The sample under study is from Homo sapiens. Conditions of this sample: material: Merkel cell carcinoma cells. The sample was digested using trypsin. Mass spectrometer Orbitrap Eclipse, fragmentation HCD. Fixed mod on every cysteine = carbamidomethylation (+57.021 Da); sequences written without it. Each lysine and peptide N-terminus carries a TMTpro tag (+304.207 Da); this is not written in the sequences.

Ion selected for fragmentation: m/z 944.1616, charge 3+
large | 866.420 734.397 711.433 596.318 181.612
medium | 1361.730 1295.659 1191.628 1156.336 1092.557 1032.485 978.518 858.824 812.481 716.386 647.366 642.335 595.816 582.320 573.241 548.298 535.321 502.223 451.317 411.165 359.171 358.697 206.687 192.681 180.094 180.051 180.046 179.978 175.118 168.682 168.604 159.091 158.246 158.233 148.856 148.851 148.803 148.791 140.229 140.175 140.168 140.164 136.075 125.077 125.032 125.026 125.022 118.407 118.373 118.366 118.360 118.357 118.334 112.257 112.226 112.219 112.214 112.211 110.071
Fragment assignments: [(110.071, "imm. H"), (136.075, "imm. Y"), (159.091, "imm. W"), (359.171, "internal PFN"), (451.317, "y1"), (548.298, "b2"), (642.335, "y8++"), (647.366, "b3"), (711.433, "y3"), (716.386, "b4-H2O"), (734.397, "b4"), (812.481, "y4"), (978.518, "b6"), (1092.557, "b7"), (1191.628, "b8"), (1361.730, "b10")]
Top hit: QDVSPFNVVAWHGNYTPYK (confidence 99%)
PTMs: only the fixed ones; Formula: C120[13C]14H194N28[15N]4O35; Calculated monoisotopic mass: 2829.4735 Da; Error: -3.7 ppm; Matched intensity: 32%; Bond coverage: 11 of 18; From protein: Homogentisate 1,2-dioxygenase (HGD, Q93099); Protein positions: 258-276; Species: Homo sapiens; Observed mass: 2829.463 Da; Residues whose order the peaks leave open: Q1-D2, P5-F6, V9-A10, H12-Y15, P17-Y18